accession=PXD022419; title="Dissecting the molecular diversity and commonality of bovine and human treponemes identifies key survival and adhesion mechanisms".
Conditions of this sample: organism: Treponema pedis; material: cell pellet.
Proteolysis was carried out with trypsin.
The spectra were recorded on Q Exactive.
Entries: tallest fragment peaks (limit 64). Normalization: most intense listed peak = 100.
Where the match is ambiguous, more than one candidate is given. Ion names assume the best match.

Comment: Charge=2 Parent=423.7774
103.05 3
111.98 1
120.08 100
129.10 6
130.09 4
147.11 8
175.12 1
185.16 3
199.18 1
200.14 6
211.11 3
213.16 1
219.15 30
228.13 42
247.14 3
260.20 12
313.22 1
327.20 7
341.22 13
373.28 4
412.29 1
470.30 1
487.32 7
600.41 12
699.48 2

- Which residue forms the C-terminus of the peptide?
  K, lysine.

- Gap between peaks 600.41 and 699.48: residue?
  The spacing of 99.07 matches valine (V), whose residue mass is 99.07.

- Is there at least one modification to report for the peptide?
  No.

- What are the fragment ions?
  y1	147.11
y2	260.20
y3	373.28
y4	487.32
y5	600.41
y6	699.48
b2	247.14
y1-18	129.10
y1-17	130.09
y4-17	470.30
a2	219.15
internal VI-28	185.16
internal IN-28	200.14
internal VI	213.16
internal IN	228.13
internal VIN	327.20
internal INI	341.22
F immonium	120.08

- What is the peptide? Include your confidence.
  FVINILK 99%

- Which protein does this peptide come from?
  Band 7 domain-containing protein (TPE_1051, S5ZLU0, Treponema pedis), residues 251 to 257.

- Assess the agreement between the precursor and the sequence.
  By calculation the m/z is 423.7760, which means an error of +3.3 ppm.

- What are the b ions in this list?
  b2.